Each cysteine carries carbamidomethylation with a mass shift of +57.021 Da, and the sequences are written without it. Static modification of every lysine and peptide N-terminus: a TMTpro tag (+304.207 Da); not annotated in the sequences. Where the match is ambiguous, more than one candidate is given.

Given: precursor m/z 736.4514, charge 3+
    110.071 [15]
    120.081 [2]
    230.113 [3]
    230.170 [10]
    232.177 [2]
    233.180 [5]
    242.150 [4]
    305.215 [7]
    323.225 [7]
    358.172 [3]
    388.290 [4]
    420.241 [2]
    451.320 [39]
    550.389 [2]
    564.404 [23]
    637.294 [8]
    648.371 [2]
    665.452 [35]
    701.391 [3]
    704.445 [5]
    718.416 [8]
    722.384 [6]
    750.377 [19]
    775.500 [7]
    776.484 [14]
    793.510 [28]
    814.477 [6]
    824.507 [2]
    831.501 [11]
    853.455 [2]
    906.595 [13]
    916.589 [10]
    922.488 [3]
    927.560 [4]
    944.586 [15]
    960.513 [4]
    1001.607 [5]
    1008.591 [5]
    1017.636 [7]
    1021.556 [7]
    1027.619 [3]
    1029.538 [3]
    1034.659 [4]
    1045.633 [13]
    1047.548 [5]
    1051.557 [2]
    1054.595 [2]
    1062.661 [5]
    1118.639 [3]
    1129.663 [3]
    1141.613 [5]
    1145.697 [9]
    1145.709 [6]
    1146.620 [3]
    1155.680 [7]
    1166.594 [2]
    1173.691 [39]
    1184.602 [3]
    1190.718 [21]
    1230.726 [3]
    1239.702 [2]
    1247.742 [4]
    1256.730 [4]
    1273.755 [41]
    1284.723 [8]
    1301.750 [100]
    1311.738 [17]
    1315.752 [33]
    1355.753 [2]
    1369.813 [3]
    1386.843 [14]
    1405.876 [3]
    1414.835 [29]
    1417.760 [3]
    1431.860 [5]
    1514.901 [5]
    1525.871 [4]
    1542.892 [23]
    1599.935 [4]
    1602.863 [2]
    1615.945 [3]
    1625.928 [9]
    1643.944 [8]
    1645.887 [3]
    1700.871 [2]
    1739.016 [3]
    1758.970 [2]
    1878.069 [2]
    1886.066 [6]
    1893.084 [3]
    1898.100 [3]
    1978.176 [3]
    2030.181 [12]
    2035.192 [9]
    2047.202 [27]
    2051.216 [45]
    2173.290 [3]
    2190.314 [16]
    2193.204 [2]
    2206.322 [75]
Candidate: RQELITQQIQTLK (confidence 99%)
Mods: only the fixed ones; Chemical formula: C85[13C]14H173N23[15N]4O28; Precursor mass error: +1.3 ppm; Bonds covered: 10 of 12; Protein: Myosin phosphatase Rho interacting protein (Mprip, A0A0G2JUR5); Protein's organism: Rattus norvegicus; Neutral mass: 2206.332 Da; Order not shown by the fragments: R1-E3
Matched peaks:
y1 +K	451.32
y2 +L	564.40
y3 +T	665.45
y4 +Q	793.51
y5 +I	906.60
y6 +Q	1034.66
b3 +RQE	718.42
b4 +L	831.50
b5 +I	944.59
b6 +T	1045.63
b7 +Q	1173.69
b8 +Q	1301.75
b9 +I	1414.84
b10 +Q	1542.89
b11 +T	1643.94
y4-H2O	775.50
y4-NH3	776.48
y6-NH3	1017.64
b3-NH3	701.39
b4-NH3	814.48
b5-NH3	927.56
b6-H2O	1027.62
b7-H2O	1155.68
b8-NH3	1284.72
b10-NH3	1525.87
b11-H2O	1625.93
b12-H2O	1739.02
a5	916.59
a7	1145.70
a8	1273.76
a9	1386.84
a10	1514.90
a11	1615.95
int. TQ	230.11
int. QI	242.15
int. TQQ	358.17
intact tag	305.22

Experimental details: Sampled organism(s): Rattus norvegicus. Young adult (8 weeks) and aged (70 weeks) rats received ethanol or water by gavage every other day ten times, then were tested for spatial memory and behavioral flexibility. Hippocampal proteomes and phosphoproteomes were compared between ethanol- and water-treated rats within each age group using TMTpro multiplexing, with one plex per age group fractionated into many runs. Recorded for this sample: material: hippocampus; time: young adult (8 weeks old at start); tmt mix: ethanol gavage and water gavage rats; fraction: 9. Proteolysis: trypsin. The instrument used was Q Exactive HF.